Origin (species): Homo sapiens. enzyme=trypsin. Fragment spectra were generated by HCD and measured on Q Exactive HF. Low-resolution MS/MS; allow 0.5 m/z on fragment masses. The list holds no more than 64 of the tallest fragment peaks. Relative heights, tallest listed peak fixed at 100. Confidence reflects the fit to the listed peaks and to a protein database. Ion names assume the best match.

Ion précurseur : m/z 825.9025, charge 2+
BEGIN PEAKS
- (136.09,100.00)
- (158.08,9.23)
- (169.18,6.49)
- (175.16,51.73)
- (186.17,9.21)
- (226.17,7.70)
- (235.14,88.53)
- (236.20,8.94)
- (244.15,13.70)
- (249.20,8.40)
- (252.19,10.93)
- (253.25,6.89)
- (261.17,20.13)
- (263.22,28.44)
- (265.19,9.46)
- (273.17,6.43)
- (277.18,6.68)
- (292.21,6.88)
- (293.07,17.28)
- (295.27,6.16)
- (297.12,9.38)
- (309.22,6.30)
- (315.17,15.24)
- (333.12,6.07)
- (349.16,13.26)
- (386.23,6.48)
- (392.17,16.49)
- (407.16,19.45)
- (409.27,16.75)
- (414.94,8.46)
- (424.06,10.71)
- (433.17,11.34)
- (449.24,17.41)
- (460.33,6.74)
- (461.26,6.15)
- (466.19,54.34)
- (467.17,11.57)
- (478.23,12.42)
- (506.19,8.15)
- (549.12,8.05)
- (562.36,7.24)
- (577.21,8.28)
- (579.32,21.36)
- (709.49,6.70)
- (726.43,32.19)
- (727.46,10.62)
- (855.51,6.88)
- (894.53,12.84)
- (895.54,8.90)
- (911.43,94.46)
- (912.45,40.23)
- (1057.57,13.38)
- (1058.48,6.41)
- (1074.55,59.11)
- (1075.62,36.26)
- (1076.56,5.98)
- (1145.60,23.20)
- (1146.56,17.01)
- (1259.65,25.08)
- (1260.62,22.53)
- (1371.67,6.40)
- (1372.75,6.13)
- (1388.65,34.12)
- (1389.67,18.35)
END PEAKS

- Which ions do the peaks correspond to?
  - Y immonium, 136.09
- y1-NH3+, 158.08
- y1+, 175.16
- a2+, 235.14
- b2+, 263.22
- y2-NH3+, 295.27
- b3+, 392.17
- y3+, 409.27
- y4-NH3+, 449.24
- y4+, 466.19
- y4+ isotope, 467.17
- a4+, 478.23
- b4+, 506.19
- y5-NH3+, 562.36
- b5+, 577.21
- y5+, 579.32
- y6-NH3+, 709.49
- y6+, 726.43
- y6+ isotope, 727.46
- y8-NH3+, 894.53
- y8-NH3+ isotope, 895.54
- y8+, 911.43
- y8+ isotope, 912.45
- y9-NH3+, 1057.57
- y9-NH3+ isotope, 1058.48
- y9+, 1074.55
- y9+ isotope, 1075.62
- y10+, 1145.60
- y10+ isotope, 1146.56
- y11+, 1259.65
- y11+ isotope, 1260.62
- y12-NH3+, 1371.67
- y12-NH3+ isotope, 1372.75
- y12+, 1388.65
- y12+ isotope, 1389.67

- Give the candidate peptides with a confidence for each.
  VYENAYGQFIGPHR, near certain, 99%

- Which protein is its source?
  Thioredoxin reductase 1, cytoplasmic (TXNRD1, Q16881), residues 276 to 289.

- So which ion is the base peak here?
  The ion at m/z 136.09 is Y immonium, corresponding to the immonium ion of tyrosine.

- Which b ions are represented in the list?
  b2, b3, b4 and b5.